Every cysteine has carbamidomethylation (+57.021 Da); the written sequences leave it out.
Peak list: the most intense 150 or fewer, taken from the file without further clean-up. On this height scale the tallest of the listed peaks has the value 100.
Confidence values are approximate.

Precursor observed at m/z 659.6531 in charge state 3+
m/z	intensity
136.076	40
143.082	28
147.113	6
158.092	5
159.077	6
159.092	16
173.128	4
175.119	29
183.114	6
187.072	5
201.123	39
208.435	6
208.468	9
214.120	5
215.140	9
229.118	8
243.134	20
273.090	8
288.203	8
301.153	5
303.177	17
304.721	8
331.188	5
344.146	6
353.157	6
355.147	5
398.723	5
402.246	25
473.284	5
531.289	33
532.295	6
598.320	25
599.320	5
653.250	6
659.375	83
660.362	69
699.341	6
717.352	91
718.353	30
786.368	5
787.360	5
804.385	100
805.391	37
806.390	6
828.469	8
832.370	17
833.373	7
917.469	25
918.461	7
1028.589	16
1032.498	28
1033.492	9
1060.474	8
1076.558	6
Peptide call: AAASSSLEDLDLSGEEVQR (prob. 0.99)
Formula: C80H133N23O35; Calculated mass: 1975.9334 Da; Precursor error: +2.0 ppm; Intensity explained: 50%; Bonds covered: 11 of 18; Neutral mass: 1975.937 Da; Residues the ladder does not order: S5-D9, S13-E15
Peak annotations: 143.082 b2, 158.092 y1-NH3, 159.077 int(AS), 173.128 int(SL-CO), 175.119 y1, 183.114 int(SL-H2O), 187.072 int(GE), 201.123 int(SL), 214.120 b3, 215.140 int(LE-CO), 229.118 int(DL), 243.134 int(LE), 301.153 b4, 303.177 y2, 344.146 int(DLD), 402.246 y3, 531.289 y4, 532.295 y4 13C, 786.368 y7-H2O, 787.360 y7-NH3, 804.385 y7, 805.391 y7 13C, 806.390 y7 13C2, 832.370 b9, 833.373 b9 13C, 917.469 y8, 1032.498 y9, 1060.474 b11

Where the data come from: Sample from Homo sapiens. SPAG1 immunoprecipitates were run briefly into SDS-PAGE, reduced, alkylated and digested with trypsin in gel, then desalted on C18. They were analysed by nanoLC (C18, 120 min) on a Q Exactive HF with data-dependent top-15 HCD. The protease here was trypsin. Instrument: Q Exactive HF (fragmentation by HCD).